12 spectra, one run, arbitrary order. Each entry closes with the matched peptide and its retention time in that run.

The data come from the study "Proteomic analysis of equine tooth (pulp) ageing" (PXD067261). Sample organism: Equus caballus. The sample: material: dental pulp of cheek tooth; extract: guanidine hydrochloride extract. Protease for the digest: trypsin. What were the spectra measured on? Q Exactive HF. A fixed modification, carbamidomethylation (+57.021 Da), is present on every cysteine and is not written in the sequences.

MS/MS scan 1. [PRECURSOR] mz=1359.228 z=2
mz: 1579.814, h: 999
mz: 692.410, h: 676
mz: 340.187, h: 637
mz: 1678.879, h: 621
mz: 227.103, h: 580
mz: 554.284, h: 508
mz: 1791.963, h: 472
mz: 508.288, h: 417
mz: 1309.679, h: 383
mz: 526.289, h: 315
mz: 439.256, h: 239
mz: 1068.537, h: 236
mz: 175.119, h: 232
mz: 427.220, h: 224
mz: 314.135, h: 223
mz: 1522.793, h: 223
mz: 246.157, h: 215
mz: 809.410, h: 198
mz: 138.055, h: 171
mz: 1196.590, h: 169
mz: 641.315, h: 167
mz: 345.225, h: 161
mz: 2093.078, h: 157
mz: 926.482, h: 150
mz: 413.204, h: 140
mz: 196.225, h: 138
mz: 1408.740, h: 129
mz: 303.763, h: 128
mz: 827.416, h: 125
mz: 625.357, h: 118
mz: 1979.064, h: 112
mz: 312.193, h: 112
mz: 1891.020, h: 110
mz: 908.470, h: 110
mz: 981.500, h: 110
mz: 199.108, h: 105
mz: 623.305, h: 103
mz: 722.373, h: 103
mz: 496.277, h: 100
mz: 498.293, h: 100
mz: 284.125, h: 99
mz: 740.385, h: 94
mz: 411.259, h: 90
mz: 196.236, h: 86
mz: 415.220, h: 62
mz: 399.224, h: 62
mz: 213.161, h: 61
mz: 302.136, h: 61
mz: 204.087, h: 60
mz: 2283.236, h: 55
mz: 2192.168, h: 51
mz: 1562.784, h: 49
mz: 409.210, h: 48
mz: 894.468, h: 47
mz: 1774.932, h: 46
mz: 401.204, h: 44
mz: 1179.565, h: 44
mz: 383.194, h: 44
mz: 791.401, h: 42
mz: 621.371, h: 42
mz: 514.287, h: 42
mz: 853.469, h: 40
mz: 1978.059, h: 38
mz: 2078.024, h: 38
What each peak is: 175.119 = y1 +R, 246.157 = y2 +A, 345.225 = y3 +V, 508.288 = y4 +Y, 621.371 = y5 +I, 692.410 = y6 +A, 894.468 = y8 +SD, 981.500 = y9 +S, 1068.537 = y10 +S, 1196.590 = y11 +Q, 1408.740 = y13 +VL, 1522.793 = y14 +N, 1579.814 = y15 +G, 1678.879 = y16 +V, 1791.963 = y17 +I, 1891.020 = y18 +V, 1978.059 = y19 +S, 2093.078 = y20 +D, 2192.168 = y21 +V, 413.204 = b4, 526.289 = b5 +I, 625.357 = b6 +V, 740.385 = b7 +D, 827.416 = b8 +S, 926.482 = b9 +V, 1179.565 = y11-NH3, 1562.784 = y15-NH3, 1774.932 = y17-NH3, 722.373 = b7-H2O, 809.410 = b8-H2O, 908.470 = b9-H2O, 498.293 = a5, 199.108 = internal-PE-CO, 213.161 = internal-IV, 227.103 = internal-PE, 284.125 = internal-VDS-H2O, 302.136 = internal-VDS, 314.135 = internal-SPE, 340.187 = internal-PEI, 401.204 = internal-VDSV, 415.220 = internal-IVDS, 427.220 = internal-SPEI, 439.256 = internal-PEIV, 554.284 = internal-PEIVD, 641.315 = internal-PEIVDS
Proposed peptide: VSPEIVDSVIVGNVLQSSSDAIYVAR - 0.99
Retention time: 77.9 min

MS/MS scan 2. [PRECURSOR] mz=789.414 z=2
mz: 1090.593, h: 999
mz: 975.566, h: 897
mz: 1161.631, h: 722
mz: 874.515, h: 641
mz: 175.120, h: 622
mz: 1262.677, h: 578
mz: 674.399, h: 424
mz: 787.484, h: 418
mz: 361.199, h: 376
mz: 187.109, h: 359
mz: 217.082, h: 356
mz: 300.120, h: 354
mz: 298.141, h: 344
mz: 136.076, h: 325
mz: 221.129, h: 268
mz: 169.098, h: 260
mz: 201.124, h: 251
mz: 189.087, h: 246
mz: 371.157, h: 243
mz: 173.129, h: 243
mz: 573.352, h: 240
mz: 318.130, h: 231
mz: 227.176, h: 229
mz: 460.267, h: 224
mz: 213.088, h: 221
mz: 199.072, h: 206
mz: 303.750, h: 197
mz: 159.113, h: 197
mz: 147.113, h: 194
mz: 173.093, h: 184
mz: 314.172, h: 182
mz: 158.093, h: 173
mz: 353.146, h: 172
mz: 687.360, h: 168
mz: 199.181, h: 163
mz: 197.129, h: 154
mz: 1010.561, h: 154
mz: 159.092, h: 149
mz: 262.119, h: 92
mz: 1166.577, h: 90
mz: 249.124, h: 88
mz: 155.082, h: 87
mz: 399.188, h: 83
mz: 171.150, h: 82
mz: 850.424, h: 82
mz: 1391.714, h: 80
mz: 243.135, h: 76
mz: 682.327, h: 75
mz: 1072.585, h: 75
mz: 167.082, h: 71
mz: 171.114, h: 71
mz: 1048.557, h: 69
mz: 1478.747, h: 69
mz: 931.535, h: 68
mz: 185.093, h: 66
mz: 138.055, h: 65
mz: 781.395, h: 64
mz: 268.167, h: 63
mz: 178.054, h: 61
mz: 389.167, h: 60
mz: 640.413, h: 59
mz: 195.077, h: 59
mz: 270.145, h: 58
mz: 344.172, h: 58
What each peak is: 175.120 = y1 +R, 361.199 = y2 +W, 460.267 = y3 +V, 573.352 = y4 +L, 674.399 = y5 +T, 787.484 = y6 +L, 874.515 = y7 +S, 975.566 = y8 +T, 1090.593 = y9 +D, 1161.631 = y10 +A, 1262.677 = y11 +T, 1391.714 = y12 +E, 1478.747 = y13 +S, 187.109 = b2 +VS, 158.093 = y1-NH3, 344.172 = y2-NH3, 1072.585 = y9-H2O, 687.360 = y12-H2O^2+, 169.098 = b2-H2O, 298.141 = b3-H2O, 399.188 = b4-H2O, 159.113 = a2, 155.082 = internal-TA-H2O, 173.093 = internal-TA, 173.129 = internal-SL-CO, 189.087 = internal-TS, 199.072 = internal-SE-H2O, 201.124 = internal-SL, 217.082 = internal-SE, 300.120 = internal-SET-H2O, 318.130 = internal-SET, 389.167 = internal-SETA, 159.092 = imm(W)
Proposed peptide: VSETADTSLTLVWR - 0.99
Retention time: 59.6 min

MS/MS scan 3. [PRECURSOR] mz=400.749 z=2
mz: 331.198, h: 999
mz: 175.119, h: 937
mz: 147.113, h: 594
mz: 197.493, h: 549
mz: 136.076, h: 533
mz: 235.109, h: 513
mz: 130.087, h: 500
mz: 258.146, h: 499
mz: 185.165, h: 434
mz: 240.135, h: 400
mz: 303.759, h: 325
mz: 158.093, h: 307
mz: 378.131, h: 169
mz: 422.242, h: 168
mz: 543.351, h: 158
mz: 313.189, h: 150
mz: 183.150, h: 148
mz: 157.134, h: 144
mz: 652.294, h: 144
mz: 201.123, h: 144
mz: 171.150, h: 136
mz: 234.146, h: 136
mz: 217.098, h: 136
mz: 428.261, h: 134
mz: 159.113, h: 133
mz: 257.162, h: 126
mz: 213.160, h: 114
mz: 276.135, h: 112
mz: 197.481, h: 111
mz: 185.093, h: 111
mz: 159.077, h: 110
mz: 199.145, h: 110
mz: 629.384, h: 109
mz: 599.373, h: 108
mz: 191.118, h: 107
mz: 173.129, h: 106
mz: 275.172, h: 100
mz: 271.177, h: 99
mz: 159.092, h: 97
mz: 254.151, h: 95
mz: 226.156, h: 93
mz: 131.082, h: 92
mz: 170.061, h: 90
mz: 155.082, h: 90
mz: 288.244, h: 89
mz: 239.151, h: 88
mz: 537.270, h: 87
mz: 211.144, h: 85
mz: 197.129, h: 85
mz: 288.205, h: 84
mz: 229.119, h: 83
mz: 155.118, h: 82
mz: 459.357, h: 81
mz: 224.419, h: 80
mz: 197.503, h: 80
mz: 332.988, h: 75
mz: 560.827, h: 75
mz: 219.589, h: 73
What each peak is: 147.113 = y1 +K, 234.146 = y2 +S, 331.198 = y3 +P, 543.351 = y5 +VI, 159.077 = b2 +AS, 258.146 = b3 +V, 130.087 = y1-NH3, 313.189 = y3-H2O, 240.135 = b3-H2O, 131.082 = a2
Proposed peptide: ASVVIPSK - 0.98
Retention time: 27.8 min

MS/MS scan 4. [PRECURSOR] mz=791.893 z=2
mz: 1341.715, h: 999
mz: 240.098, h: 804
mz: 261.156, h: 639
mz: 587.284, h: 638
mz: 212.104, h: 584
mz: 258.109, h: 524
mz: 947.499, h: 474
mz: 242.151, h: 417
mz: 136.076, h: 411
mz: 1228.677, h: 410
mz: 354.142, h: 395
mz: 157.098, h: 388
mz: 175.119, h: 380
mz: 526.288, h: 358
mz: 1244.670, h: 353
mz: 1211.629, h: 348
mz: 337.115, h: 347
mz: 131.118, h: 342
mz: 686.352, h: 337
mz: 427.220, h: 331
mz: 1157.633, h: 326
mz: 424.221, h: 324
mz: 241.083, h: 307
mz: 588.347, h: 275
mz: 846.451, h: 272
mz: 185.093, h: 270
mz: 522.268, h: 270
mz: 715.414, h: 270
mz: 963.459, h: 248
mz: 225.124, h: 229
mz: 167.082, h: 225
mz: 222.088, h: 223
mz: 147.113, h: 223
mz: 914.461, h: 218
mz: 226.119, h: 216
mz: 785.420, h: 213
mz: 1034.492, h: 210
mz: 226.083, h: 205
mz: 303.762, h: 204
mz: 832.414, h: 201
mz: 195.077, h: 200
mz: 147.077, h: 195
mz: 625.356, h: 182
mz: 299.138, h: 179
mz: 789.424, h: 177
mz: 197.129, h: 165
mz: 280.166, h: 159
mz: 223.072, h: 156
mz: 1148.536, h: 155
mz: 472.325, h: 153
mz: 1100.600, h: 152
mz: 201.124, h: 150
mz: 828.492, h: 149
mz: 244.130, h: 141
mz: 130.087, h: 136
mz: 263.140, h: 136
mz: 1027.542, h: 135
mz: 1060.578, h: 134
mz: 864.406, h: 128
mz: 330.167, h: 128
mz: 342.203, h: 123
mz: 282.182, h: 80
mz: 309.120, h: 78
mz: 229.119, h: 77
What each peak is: 147.113 = y1 +K, 261.156 = y2 +N, 424.221 = y3 +Y, 587.284 = y4 +Y, 686.352 = y5 +V, 785.420 = y6 +V, 914.461 = y7 +E, 1027.542 = y8 +L, 1211.629 = y10 +PS, 258.109 = b2 +EQ, 130.087 = y1-NH3, 244.130 = y2-NH3, 240.098 = b2-H2O, 241.083 = b2-NH3, 354.142 = b3-H2O, 299.138 = internal-NPS, 330.167 = internal-SLE, 342.203 = internal-LEV, 427.220 = internal-PSLE, 526.288 = internal-PSLEV, 625.356 = internal-PSLEVV, 136.076 = imm(Y)
Proposed peptide: EQNPSLEVVYYNK - 0.99
Retention time: 45.4 min

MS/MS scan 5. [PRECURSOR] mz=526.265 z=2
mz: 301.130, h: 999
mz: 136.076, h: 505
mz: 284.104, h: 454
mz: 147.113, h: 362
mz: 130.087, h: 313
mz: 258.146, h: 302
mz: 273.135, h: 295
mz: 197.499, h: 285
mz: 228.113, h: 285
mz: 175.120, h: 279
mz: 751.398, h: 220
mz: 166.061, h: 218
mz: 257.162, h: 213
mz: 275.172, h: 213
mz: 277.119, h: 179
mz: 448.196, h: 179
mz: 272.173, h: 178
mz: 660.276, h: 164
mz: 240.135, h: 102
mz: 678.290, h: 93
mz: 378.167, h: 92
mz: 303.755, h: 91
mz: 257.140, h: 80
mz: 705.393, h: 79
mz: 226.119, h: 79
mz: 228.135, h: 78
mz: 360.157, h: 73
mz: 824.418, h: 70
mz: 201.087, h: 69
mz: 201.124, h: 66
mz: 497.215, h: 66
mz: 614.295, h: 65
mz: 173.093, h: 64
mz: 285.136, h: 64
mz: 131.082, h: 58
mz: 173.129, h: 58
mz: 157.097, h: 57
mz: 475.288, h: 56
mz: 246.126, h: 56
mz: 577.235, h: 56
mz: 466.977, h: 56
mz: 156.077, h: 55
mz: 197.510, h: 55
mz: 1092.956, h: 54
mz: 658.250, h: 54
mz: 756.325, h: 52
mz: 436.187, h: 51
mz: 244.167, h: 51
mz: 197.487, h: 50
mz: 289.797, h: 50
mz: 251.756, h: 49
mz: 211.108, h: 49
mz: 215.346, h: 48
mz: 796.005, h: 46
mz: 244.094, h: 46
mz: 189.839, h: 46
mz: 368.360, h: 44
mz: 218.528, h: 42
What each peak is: 147.113 = y1 +K, 275.172 = y2 +Q, 475.288 = y4 +TV, 751.398 = y6 +FE, 301.130 = b2 +YH, 448.196 = b3 +F, 577.235 = b4 +E, 678.290 = b5 +T, 130.087 = y1-NH3, 257.162 = y2-H2O, 258.146 = y2-NH3, 660.276 = b5-H2O, 273.135 = a2, 173.129 = internal-TV-CO, 201.124 = internal-TV, 228.135 = internal-VQ, 257.140 = internal-HF-CO, 277.119 = internal-FE, 285.136 = internal-HF, 360.157 = internal-FET-H2O, 378.167 = internal-FET, 136.076 = imm(Y)
Proposed peptide: YHFETVQK - 0.99
Retention time: 25.7 min

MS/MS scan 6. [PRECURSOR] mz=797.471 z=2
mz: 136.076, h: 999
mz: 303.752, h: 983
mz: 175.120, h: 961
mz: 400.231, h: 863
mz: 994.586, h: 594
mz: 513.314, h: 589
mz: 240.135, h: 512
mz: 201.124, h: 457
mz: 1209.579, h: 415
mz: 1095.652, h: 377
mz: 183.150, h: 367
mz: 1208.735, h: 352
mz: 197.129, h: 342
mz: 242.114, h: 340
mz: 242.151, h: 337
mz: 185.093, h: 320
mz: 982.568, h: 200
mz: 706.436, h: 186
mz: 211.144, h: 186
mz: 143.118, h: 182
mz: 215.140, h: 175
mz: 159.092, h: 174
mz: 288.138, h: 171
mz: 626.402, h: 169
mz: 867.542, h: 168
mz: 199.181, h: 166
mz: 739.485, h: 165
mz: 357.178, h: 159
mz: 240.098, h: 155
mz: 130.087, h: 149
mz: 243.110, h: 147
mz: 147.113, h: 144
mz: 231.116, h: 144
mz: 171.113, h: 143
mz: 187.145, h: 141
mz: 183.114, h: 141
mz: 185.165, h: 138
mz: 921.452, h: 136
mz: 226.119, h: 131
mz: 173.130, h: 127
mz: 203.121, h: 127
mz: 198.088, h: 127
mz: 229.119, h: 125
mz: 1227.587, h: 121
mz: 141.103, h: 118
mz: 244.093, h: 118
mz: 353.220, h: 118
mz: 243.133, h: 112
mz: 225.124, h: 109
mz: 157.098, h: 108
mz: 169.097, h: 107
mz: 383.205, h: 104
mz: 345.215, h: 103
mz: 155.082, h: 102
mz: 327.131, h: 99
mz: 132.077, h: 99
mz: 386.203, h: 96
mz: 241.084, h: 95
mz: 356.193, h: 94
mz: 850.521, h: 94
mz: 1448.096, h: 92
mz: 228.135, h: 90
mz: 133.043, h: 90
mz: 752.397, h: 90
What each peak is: 175.120 = y1 +R, 400.231 = y3 +PQ, 513.314 = y4 +L, 626.402 = y5 +L, 739.485 = y6 +L, 867.542 = y7 +Q, 982.568 = y8 +D, 1095.652 = y9 +L, 1208.735 = y10 +I, 386.203 = b4, 383.205 = y3-NH3, 850.521 = y7-NH3, 240.135 = b3-H2O, 357.178 = internal-LDQ
Proposed peptide: GSLQILDQLLLPQR - 0.99
Retention time: 74.0 min

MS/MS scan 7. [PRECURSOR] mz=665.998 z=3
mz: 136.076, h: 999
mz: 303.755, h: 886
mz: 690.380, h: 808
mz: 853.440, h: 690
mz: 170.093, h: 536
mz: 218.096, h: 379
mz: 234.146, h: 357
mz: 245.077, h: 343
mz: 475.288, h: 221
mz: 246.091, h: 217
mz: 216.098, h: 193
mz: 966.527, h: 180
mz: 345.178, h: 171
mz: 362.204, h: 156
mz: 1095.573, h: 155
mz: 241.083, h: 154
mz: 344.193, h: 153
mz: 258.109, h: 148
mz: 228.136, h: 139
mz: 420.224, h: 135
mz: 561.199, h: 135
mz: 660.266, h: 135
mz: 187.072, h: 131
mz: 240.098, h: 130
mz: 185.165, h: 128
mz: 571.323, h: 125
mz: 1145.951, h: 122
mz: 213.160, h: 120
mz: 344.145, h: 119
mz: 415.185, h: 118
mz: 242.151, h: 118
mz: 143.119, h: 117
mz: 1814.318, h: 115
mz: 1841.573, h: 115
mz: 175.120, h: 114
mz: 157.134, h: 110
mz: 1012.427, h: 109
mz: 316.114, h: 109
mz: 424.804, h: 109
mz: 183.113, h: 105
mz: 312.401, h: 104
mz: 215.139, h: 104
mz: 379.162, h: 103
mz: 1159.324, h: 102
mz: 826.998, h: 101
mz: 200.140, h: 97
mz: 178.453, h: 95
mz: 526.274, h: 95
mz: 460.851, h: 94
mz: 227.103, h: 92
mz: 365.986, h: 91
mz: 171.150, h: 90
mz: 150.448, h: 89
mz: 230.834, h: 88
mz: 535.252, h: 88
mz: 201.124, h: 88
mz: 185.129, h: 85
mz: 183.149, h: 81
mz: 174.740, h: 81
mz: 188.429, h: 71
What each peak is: 234.146 = y2 +SK, 362.204 = y3 +Q, 475.288 = y4 +I, 690.380 = y6 +SQ, 853.440 = y7 +Y, 966.527 = y8 +I, 1095.573 = y9 +E, 246.091 = b2 +NM, 561.199 = b5 +ADE, 660.266 = b6 +V, 344.193 = y3-H2O, 345.178 = y3-NH3, 218.096 = a2, 185.165 = internal-VI-CO, 187.072 = internal-AD, 213.160 = internal-VI, 216.098 = internal-SQ, 240.098 = internal-QE-H2O, 242.151 = internal-IQ, 245.077 = internal-DE, 258.109 = internal-QE, 316.114 = internal-ADE, 344.145 = internal-DEV, 379.162 = internal-YSQ, 415.185 = internal-ADEV, 136.076 = imm(Y)
Proposed peptide: NMADEVIQEIYSQIQSK - 0.99
Retention time: 83.3 min

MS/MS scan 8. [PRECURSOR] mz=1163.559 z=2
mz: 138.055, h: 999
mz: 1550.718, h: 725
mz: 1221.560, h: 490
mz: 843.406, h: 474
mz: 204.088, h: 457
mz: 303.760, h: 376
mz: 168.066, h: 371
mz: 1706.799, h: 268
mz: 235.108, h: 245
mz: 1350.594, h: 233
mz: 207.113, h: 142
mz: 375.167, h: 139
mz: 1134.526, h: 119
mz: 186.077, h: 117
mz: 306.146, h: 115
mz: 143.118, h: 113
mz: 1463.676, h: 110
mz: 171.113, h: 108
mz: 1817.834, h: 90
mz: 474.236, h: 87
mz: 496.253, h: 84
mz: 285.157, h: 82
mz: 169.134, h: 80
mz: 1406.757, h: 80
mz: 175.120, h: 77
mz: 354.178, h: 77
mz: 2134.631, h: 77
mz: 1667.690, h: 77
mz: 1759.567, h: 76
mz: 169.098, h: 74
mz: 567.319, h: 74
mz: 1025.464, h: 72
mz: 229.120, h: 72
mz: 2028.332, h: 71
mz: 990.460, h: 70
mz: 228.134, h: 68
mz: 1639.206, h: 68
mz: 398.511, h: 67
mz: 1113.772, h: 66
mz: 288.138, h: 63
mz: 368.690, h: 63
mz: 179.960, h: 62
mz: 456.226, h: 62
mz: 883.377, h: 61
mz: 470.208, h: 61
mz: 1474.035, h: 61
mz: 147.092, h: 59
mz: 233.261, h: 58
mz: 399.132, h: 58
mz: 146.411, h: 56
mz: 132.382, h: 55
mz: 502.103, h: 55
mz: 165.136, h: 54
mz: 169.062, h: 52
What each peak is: 175.120 = y1 +R, 496.253 = y4 +SAY, 843.406 = y7 +PSY, 990.460 = y8 +F, 1134.526 = y10 +GS, 1221.560 = y11 +S, 1350.594 = y12 +E, 1463.676 = y13 +L, 1550.718 = y14 +S, 1706.799 = y16 +GV, 235.108 = b2 +SF, 306.146 = b3 +A, 1817.834 = y17-NH3, 288.138 = b3-H2O, 375.167 = b4-H2O, 474.236 = b5-H2O, 207.113 = a2, 228.134 = internal-VQ, 285.157 = internal-VQG
Proposed peptide: SFASVQGVSLESGSFPSYSAYR - 0.99
Retention time: 61.0 min

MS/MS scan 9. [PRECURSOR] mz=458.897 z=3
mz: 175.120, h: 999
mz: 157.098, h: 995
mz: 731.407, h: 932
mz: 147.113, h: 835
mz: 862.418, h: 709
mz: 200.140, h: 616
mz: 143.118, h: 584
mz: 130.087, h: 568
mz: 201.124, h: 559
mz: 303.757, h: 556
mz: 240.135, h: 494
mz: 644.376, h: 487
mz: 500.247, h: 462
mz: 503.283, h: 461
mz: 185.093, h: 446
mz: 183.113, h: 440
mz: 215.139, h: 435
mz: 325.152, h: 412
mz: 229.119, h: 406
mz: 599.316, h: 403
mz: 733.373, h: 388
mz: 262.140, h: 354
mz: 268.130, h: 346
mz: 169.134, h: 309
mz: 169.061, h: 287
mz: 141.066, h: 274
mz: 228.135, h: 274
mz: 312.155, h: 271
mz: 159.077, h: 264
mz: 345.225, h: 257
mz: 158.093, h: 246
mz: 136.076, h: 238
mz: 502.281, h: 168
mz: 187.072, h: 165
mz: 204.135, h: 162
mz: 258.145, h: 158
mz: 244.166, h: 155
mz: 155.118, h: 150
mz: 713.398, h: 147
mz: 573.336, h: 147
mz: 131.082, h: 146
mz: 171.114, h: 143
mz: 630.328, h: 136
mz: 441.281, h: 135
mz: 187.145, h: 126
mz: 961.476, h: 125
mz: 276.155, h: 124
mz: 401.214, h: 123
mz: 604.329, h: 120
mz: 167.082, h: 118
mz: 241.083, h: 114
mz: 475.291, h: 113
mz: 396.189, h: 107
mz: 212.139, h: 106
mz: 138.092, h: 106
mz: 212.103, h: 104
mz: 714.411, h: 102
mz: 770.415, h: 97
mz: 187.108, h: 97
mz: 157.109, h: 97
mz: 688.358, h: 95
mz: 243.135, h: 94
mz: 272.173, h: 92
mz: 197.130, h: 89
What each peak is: 147.113 = y1 +K, 276.155 = y2 +E, 475.291 = y4 +AK, 604.329 = y5 +E, 733.373 = y6 +E, 862.418 = y7 +E, 961.476 = y8 +V, 187.072 = b2 +EG, 130.087 = y1-NH3, 169.061 = b2-H2O, 268.130 = b3-H2O, 325.152 = b4-H2O, 396.189 = b5-H2O, 159.077 = a2, 258.145 = a3, 228.135 = internal-VGA
Proposed peptide: EGVGAVEEEAKEK - 0.99
Retention time: 25.1 min

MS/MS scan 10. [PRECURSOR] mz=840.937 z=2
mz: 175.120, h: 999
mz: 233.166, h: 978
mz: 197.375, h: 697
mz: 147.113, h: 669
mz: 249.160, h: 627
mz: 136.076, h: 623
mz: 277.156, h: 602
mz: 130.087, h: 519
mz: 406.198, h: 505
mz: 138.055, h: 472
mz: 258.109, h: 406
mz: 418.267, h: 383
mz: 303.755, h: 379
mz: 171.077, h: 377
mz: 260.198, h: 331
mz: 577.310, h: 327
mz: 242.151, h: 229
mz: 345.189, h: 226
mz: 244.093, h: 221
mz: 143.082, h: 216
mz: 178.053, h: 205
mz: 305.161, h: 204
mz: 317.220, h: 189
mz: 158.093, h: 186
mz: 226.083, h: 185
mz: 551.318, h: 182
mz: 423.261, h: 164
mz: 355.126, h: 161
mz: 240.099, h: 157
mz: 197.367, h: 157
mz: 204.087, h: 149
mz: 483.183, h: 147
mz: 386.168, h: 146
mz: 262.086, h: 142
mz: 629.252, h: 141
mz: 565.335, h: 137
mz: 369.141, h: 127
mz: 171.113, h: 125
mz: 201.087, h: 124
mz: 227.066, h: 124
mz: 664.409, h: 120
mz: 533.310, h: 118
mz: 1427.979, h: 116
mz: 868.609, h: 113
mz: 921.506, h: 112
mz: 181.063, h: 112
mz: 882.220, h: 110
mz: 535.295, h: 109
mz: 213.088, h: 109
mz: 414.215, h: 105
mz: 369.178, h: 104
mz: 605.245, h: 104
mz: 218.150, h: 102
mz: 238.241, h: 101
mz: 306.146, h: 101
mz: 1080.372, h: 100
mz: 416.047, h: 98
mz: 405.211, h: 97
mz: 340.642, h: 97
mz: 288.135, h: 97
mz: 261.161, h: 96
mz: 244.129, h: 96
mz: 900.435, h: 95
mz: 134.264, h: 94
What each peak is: 147.113 = y1 +K, 260.198 = y2 +L, 423.261 = y3 +Y, 551.318 = y4 +Q, 664.409 = y5 +I, 921.506 = y7 +EQ, 261.161 = b2 +FI, 130.087 = y1-NH3, 533.310 = y4-H2O, 233.166 = a2, 386.168 = internal-QQE, 405.211 = internal-IQY, 136.076 = imm(Y)
Proposed peptide: FIQDQQEQIQYLK - 0.99
Retention time: 46.0 min

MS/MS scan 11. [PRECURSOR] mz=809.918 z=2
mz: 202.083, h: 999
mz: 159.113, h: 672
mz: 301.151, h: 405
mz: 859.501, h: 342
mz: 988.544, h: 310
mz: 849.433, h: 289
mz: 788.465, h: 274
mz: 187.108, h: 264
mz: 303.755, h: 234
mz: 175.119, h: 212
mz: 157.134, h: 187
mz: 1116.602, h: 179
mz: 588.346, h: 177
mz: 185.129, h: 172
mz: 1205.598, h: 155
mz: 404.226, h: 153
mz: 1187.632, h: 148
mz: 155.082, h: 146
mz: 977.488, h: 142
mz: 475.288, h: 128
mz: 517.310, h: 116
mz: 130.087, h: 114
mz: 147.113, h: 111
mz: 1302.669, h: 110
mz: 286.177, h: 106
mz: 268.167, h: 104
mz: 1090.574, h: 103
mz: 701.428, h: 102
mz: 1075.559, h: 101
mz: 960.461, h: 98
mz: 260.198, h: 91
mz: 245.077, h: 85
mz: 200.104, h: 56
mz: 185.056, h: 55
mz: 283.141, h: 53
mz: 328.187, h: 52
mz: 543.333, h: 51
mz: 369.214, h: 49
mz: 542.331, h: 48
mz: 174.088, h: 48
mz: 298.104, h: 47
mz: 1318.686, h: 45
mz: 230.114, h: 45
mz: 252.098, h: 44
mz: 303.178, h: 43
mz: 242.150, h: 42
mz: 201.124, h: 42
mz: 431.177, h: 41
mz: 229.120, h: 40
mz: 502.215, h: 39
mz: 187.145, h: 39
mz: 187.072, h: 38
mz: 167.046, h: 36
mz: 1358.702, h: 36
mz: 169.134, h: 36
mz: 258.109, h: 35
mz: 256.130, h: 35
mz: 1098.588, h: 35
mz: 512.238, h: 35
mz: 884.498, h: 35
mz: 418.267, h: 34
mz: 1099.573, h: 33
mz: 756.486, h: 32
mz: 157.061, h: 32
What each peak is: 147.113 = y1 +K, 260.198 = y2 +I, 418.267 = y4 +SA, 475.288 = y5 +G, 849.433 = y9, 977.488 = y10 +Q, 1090.574 = y11 +I, 1205.598 = y12 +D, 1318.686 = y13 +L, 202.083 = b2 +SN, 301.151 = b3 +V, 130.087 = y1-NH3, 960.461 = y10-NH3, 185.056 = b2-NH3, 283.141 = b3-H2O, 512.238 = b5-NH3, 174.088 = a2, 328.187 = internal-VLD
Proposed peptide: SNVLDIQGSTEGSAIK - 0.99
Probably co-isolated: SVEDAQEASLALTQR, charge 2, m/z 809.41; its peaks: 175.119 = y1, 187.108 = b2, 303.178 = y2, 404.226 = y3, 431.177 = b4, 502.215 = b5, 517.310 = y4, 588.346 = y5, 701.428 = y6, 788.465 = y7, 859.501 = y8, 988.544 = y9, 1116.602 = y10, 1302.669 = y12
Retention time: 43.9 min

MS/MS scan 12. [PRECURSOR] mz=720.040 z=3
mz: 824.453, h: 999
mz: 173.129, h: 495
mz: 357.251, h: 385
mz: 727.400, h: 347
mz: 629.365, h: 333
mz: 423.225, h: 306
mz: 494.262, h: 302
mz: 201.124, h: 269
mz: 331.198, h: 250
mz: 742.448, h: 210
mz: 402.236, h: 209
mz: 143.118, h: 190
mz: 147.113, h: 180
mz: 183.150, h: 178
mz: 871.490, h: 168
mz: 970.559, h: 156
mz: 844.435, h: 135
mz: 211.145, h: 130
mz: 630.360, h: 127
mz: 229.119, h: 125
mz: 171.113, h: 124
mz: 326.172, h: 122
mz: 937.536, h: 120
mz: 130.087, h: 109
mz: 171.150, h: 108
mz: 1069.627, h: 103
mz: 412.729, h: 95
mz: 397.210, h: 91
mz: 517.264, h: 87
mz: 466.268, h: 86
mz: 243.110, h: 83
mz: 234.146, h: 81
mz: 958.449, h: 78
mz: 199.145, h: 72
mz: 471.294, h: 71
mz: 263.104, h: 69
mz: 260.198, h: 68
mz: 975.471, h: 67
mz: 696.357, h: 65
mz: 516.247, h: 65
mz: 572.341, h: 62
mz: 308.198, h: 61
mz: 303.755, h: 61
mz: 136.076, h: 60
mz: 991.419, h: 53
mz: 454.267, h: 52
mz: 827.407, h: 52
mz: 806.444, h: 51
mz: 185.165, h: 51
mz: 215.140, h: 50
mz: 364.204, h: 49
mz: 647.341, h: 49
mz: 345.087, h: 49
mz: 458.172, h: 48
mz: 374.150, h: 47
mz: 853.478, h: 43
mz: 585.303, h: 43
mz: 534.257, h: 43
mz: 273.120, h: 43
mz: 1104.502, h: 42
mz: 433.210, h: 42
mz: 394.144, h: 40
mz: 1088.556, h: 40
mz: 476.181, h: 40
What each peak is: 147.113 = y1 +K, 234.146 = y2 +S, 331.198 = y3 +P, 402.236 = y4 +A, 517.264 = y5 +D, 727.400 = y7 +PL, 364.204 = y7^2+, 824.453 = y8 +P, 412.729 = y8^2+, 937.536 = y9 +L, 201.124 = b2 +SL, 534.257 = b5 +EGF, 647.341 = b6 +L, 130.087 = y1-NH3, 806.444 = y8-H2O, 516.247 = b5-H2O, 991.419 = b9-H2O, 1104.502 = b10-H2O, 173.129 = a2, 183.150 = internal-LP-CO, 211.145 = internal-LP, 229.119 = internal-LD, 308.198 = internal-LPP, 326.172 = internal-PLD, 397.210 = internal-PLDA, 423.225 = internal-PPLD, 433.210 = internal-GFLD, 476.181 = internal-LDCS, 494.262 = internal-PPLDA
Proposed peptide: SLEGFLDCSLVLPPLDAPSK - 0.90
Probably co-isolated: AVFNGLNQMIVVELGTNPLK, charge 3, m/z 719.73; its peaks: 171.113 = b2, 260.198 = y2, 357.251 = y3, 471.294 = y4, 572.341 = y5, 629.365 = y6, 742.448 = y7, 844.435 = b8, 871.490 = y8, 970.559 = y9, 975.471 = b9, 1069.627 = y10, 1088.556 = b10
Retention time: 77.9 min